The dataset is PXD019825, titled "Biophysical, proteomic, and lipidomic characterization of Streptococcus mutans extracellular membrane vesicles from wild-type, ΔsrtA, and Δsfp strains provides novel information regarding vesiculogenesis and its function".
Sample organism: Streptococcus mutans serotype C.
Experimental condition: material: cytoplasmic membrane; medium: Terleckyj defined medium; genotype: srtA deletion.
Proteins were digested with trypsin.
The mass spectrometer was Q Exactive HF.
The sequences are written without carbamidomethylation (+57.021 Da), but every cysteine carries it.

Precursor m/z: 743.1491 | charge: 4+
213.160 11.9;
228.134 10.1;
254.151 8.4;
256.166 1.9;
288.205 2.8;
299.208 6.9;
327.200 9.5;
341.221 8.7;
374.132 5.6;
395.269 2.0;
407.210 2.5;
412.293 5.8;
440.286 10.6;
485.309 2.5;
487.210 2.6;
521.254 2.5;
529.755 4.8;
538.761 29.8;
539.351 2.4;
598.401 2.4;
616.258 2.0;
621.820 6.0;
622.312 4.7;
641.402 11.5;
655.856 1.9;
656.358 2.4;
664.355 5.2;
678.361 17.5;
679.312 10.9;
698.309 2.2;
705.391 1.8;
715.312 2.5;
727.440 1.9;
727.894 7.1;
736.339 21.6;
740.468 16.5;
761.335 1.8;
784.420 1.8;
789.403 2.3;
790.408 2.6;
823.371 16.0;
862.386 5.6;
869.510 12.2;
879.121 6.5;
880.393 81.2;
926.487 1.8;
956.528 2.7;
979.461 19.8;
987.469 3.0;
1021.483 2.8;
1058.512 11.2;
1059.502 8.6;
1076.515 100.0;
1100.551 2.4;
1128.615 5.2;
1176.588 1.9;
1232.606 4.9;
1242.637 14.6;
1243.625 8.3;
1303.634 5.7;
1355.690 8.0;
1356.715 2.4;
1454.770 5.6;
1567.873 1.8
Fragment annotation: 407.210: y3 | 521.254: y4 | 679.312: y6 | 736.339: y7 | 823.371: y8 | 880.393: y9 | 979.461: y10 | 1076.515: y11 | 538.761: y11^2 | 1232.606: y13 | 1303.634: y14 | 256.166: b3 | 641.402: b7 | 740.468: b8 | 869.510: b9 | 956.528: b10 | 1242.637: b13 | 621.820: b13^2 | 678.361: b14^2 | 1454.770: b15 | 727.894: b15^2 | 1567.873: b16 | 862.386: y9-H2O | 1058.512: y11-H2O | 1059.502: y11-NH3 | 529.755: y11-H2O^2 | 213.160: int. LV | 228.134: int. NI | 254.151: int. GVP | 327.200: int. NIV | 374.132: int. SGDN | 440.286: int. NIVI
Candidate sequences:
1. AALKSGLVESGDNIVIVAGVPVGSGGTNTMR (prob. 99%)
Modified residues: none
Molecular formula: C126H217N37O43S
Share of listed intensity explained: 81%
Bonds covered: 19 of 30
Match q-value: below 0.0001
Source protein: Pyruvate kinase (pyk, A0AAX1K3G1)
Position in protein: 465-495
Protein's organism: Streptococcus mutans
Neutral mass: 2968.567 Da
Stretches of unproven order: A1-L3, K4-L7, G11-N13, G19-V20, G26-T27, T29-R31